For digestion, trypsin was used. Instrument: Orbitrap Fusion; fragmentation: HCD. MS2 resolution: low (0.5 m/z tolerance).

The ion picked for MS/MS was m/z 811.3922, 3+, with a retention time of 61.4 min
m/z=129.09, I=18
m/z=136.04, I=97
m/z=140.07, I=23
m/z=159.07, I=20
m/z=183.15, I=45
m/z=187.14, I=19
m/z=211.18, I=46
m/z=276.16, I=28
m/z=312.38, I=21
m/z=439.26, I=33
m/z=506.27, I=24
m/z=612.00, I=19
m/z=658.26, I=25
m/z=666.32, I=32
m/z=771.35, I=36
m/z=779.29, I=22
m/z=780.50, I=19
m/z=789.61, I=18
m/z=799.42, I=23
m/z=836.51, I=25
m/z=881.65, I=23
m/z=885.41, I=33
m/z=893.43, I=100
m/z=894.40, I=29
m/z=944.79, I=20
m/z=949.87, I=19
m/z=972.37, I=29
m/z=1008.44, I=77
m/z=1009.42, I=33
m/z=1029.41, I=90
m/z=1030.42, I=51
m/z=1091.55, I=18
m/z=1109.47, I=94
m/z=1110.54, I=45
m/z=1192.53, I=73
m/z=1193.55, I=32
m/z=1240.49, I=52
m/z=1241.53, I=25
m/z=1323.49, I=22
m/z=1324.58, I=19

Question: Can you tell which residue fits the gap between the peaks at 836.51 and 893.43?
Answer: Gap of 56.92 observed, consistent with residue mass 57.02 for glycine (G).

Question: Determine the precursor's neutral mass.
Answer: Applying (m/z − 1.00728) × 3 yields 2431.155 Da.

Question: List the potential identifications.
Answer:
  SLRADDINSGYMTDGGLNLYTR - very high

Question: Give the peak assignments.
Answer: 136.04 imm Y, 183.15 b2-H2O, 276.16 y2, 439.26 y3, 612.00 y11-H2O(2+), 658.26 b6, 666.32 y5, 771.35 b7, 779.29 y6, 836.51 y7, 885.41 b8, 893.43 y8, 894.40 y8 iso1, 972.37 b9, 1008.44 y9, 1009.42 y9 iso1, 1029.41 b10, 1030.42 b10 iso1, 1091.55 y10-H2O, 1109.47 y10, 1110.54 y10 iso1, 1192.53 b11, 1193.55 b11 iso1, 1240.49 y11, 1241.53 y11 iso1, 1323.49 b12, 1324.58 b12 iso1

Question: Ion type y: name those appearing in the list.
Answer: y2, y3, y5, y6, y7, y8, y9, y10 and y11.

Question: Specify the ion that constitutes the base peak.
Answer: The signal at m/z 893.43 corresponds to y8, namely the last 8 residues (GGLNLYTR), charge 1+.

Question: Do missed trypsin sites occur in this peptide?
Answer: The peptide has 1, after R3.